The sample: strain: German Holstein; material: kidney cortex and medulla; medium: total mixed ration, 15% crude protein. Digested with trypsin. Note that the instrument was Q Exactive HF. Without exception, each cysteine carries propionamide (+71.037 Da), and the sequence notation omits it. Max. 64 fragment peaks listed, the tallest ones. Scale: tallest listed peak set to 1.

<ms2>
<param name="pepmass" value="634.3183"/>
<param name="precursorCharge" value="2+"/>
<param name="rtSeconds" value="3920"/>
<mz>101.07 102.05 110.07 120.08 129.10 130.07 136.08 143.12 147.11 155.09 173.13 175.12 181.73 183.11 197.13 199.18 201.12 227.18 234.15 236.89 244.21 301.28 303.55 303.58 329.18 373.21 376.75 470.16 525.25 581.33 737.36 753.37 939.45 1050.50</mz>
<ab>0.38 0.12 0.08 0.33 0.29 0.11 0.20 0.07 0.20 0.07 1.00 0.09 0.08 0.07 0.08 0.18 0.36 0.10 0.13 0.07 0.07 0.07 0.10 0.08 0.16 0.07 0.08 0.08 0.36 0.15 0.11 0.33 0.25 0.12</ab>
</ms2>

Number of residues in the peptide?
It has 11 residues.

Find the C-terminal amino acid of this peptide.
K = lysine.

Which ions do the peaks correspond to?
y1 147.11
y2 234.15
y5 581.33
y7 753.37
y8 939.45
b2 201.12
b3 329.18
y1-H2O 129.10
y9-NH3 1050.50
y9-H2O^2 525.25
b2-H2O 183.11
a2 173.13
Q immonium 101.07
F immonium 120.08

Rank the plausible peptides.
TVQWGDFSLSK
Estimated confidence: 99%

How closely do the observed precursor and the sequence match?
We calculate m/z 634.3195, so the error is -1.9 ppm.

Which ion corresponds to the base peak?
The signal at m/z 173.13 corresponds to a2, namely the first 2 residues (TV), charge 1+, minus CO.